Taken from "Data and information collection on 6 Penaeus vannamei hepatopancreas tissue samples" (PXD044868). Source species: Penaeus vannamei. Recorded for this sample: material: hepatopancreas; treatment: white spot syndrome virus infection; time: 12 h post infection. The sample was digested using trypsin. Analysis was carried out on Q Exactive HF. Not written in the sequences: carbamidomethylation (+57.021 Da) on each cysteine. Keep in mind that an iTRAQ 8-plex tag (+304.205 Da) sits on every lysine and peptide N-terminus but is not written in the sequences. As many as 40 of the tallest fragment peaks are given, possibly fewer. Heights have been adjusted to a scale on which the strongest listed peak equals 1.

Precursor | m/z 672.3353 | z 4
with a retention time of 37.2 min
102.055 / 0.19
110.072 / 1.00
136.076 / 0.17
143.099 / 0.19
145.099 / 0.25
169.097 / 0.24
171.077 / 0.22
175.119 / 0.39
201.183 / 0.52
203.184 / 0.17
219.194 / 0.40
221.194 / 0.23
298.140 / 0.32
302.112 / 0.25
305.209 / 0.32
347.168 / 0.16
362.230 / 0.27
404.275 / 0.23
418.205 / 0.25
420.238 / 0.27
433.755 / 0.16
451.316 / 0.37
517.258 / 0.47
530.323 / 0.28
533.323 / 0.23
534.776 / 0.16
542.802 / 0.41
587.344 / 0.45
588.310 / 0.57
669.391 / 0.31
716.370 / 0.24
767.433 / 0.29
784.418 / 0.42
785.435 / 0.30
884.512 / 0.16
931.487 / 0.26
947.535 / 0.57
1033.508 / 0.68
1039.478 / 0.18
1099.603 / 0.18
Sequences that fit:
* GPAGPTVGGTPAEAGEP[+15.9949]GFQGLAGDR, 40%
Peak annotations: immonium E 102.055, y1 175.119, internal PAE 298.140, y3 347.168, b1 362.230, y4 418.205, y10^2 517.258, b3 530.323, b4 587.344, y6 588.310, y7 716.370, b6-H2O 767.433, b6 785.435, b7 884.512, y10 1033.508, b10 1099.603